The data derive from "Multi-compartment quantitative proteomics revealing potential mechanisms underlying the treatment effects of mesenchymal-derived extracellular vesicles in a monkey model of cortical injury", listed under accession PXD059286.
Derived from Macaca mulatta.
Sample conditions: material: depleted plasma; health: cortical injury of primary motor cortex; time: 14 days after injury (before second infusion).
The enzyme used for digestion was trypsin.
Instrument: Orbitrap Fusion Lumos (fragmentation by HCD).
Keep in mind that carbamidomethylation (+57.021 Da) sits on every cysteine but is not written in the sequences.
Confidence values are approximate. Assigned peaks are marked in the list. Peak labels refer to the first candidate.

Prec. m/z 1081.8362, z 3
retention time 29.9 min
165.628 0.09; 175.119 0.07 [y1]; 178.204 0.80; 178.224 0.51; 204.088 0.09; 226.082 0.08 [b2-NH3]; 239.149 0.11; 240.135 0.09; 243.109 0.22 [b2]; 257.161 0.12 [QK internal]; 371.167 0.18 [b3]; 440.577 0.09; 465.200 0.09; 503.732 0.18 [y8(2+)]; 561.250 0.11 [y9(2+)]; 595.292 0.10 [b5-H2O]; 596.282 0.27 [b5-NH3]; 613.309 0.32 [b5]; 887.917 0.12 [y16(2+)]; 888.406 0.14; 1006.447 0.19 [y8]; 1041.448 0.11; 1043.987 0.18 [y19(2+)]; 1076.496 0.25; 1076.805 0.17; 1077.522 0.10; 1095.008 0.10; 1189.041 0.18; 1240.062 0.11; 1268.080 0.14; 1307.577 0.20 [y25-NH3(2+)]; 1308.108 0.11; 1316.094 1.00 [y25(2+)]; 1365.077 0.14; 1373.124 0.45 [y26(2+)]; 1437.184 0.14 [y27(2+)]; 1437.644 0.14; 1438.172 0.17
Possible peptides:
1. NQQKNPGTSTTPSQPNSAGVQDTEMGPCRR - 90%
Mods: only the fixed ones
Calculated mass: 3242.4793 Da
Matched intensity: 51%
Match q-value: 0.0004
Measured neutral mass: 3242.487 Da
Order not fixed by the main ion series: N1-Q2, P6-T11, P12-Q14, P15-Q21, T23-R29